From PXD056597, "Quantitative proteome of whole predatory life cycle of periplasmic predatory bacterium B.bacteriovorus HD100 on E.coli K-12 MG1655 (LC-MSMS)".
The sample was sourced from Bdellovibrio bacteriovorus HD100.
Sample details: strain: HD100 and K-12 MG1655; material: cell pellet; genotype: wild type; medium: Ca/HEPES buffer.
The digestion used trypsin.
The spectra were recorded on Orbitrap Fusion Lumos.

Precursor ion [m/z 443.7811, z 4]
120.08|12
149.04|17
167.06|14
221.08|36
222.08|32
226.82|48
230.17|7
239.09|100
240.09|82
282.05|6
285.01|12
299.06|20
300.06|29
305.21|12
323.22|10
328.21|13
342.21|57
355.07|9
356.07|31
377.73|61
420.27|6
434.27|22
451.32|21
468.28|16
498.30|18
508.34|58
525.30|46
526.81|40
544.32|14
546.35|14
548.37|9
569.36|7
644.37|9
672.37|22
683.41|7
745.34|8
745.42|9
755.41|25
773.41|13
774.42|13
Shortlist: {"[TMTpro]-QLHALQGLVGK[TMTpro]": "very strong"}
Theoretical neutral mass: 1771.0965 Da
Share of listed intensity explained: 31%
Cleavages seen: 8 of 10
From protein: THIF family protein (Bd2354, Q6MKN4)
Taxon: Bdellovibrio bacteriovorus
Observed mass: 1771.095 Da
Order not fixed by the main ion series: Q1-L2, L8-V9
Identified fragments:
  377.73 b4++
  508.34 y2
  342.21 b3++
  526.81 b7++
  434.27 b5++
  451.32 y1
  498.30 b6++
  546.35 b2
  305.21 tag ion
  683.41 b3